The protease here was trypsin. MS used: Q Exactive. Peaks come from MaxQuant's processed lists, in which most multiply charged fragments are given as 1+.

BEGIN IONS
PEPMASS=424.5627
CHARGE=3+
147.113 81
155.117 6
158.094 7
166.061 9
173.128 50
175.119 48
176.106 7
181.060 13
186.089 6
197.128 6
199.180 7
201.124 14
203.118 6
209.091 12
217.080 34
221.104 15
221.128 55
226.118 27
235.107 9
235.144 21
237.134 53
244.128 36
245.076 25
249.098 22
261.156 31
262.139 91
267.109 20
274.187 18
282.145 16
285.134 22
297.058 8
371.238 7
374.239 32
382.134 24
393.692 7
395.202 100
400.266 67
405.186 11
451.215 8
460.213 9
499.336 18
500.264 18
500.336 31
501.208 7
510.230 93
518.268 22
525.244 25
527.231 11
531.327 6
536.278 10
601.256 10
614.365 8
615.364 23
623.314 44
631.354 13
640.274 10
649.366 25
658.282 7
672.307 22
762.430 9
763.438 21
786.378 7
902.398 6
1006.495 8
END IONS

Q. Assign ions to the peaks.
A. 175.12 y1; 395.20 y3; 510.23 y4; 623.31 y5; 237.13 b2; 536.28 b5; 649.37 b6; 158.09 y1-NH3; 631.35 b6-H2O

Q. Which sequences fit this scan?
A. VHPTTIIN(+0.98)GYR
Certainty: 99%

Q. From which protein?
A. T-complex protein 1 subunit alpha (cct-1, P41988), residues 116 to 126.

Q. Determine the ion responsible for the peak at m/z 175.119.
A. The ion observed at m/z 175.119 is y1. It represents the last residue (R), charge 1+.